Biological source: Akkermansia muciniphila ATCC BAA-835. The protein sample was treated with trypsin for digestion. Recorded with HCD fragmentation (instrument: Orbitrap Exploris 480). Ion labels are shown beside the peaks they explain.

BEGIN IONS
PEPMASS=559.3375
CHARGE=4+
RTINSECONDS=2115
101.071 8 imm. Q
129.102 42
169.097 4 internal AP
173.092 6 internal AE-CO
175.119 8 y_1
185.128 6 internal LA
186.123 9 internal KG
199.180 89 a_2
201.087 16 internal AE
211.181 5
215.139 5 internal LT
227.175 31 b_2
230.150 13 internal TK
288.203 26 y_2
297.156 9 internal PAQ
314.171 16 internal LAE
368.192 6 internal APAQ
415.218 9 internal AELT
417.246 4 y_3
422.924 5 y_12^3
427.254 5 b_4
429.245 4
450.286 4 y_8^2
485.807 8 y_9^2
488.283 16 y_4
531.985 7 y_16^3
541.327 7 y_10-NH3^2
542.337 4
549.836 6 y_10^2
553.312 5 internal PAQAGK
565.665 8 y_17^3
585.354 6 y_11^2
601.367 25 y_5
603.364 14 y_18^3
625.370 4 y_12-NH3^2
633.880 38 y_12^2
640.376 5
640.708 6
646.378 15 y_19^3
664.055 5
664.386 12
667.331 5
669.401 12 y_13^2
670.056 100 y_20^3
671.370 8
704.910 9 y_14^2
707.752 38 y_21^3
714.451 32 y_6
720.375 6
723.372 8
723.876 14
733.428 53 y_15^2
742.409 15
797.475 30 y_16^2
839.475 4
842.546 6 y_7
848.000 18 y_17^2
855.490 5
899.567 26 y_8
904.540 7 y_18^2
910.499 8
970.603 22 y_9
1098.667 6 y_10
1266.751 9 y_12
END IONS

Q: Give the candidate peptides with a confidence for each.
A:
1. LLAELTKGAAPAQAGKLLAELR (confidence 99%)